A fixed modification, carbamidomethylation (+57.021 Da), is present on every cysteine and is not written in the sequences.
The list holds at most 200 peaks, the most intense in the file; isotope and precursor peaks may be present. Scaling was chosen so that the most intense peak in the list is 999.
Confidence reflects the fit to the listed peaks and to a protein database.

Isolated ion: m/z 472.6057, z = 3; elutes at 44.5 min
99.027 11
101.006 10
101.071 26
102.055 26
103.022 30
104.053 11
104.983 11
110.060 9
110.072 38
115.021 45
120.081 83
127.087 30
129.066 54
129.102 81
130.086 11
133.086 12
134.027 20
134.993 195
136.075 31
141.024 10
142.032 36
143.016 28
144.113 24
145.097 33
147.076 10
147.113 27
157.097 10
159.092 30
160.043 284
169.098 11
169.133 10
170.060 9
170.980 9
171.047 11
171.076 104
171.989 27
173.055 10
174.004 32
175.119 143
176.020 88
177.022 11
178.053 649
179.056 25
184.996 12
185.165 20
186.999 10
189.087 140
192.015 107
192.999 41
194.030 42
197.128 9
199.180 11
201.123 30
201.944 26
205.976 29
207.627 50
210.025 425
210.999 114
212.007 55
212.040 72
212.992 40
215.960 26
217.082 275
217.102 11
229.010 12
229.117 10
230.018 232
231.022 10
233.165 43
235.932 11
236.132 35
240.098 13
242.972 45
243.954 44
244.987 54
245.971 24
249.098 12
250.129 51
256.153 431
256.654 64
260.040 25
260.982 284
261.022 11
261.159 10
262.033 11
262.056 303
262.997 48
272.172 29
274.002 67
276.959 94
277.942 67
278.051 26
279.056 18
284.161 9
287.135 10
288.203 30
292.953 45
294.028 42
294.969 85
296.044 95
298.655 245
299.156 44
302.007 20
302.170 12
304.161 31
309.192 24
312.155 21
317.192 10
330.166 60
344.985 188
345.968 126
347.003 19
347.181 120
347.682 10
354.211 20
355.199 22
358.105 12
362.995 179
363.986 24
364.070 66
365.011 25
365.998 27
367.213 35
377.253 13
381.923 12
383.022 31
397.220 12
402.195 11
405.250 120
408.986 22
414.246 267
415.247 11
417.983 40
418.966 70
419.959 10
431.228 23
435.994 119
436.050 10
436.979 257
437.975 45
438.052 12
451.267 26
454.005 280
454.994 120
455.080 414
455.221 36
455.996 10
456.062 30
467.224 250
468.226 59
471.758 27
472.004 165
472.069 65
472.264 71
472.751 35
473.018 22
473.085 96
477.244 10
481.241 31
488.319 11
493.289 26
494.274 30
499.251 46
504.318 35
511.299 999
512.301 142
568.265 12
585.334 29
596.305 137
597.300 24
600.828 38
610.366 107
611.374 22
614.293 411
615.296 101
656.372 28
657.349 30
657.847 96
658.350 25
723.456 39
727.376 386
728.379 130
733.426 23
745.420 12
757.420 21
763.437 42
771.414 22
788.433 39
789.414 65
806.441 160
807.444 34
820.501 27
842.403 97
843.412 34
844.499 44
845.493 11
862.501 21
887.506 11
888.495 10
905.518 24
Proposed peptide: none found
Observed mass: 1414.795 Da

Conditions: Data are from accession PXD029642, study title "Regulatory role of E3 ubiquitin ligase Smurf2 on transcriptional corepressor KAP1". The sample was sourced from Homo sapiens. The study asks how the E3 ubiquitin ligase SMURF2 binds, ubiquitinates and regulates the transcriptional corepressor KAP1. FLAG-KAP1 was co-expressed in HEK293T cells with wild-type SMURF2, catalytically inactive SMURF2 (CG) or an empty MYC vector. FLAG-KAP1 complexes were immunoprecipitated and analysed by mass spectrometry to define the KAP1 interactome and its ubiquitination. Experimental condition: strain: HEK293T; material: cells; genotype: FLAG-KAP1 overexpression. The proteins underwent trypsin digestion. MS2 spectra: HCD, acquired on Q Exactive.